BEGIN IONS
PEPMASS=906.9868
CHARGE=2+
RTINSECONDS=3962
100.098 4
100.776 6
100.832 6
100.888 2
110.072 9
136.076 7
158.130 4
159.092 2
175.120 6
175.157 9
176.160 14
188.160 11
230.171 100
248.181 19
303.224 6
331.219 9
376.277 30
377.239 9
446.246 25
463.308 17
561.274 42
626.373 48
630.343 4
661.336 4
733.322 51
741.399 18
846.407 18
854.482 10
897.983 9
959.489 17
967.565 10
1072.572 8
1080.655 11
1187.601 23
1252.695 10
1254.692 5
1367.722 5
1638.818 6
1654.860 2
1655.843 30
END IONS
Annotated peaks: y1 (376.277); y2 (463.308); y3 (626.373); y4 (741.399); y5 (854.482); y6 (967.565); y7 (1080.655); y9 (1252.695); y10 (1367.722); b1 (331.219); b2 (446.246); b3 (561.274); b5 (733.322); b6 (846.407); b7 (959.489); b8 (1072.572); b9 (1187.601); a1 (303.224); prec-H2O(2+) (897.983); immonium Y (136.076); cleaved tag (230.171)
Peptide candidates:
#1 (tmt)-TDDGDILIDYSK(tmt) | firm
Mass error: +1.8 ppm
Intensity explained: 75%
Bond coverage: 10 of 11
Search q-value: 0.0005
Source protein: Glucose-6-phosphate isomerase (GPI, I3KPD3)
Residues: 45-56
Neutral mass: 1811.959 Da
Order not fixed by the main ion series: G4-D5

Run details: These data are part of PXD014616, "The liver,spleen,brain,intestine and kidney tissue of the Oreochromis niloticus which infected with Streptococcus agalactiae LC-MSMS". The sample comes from Oreochromis niloticus niloticus. The sample: fraction: 5. Digestion was done with trypsin. Instrument: Q Exactive, HCD.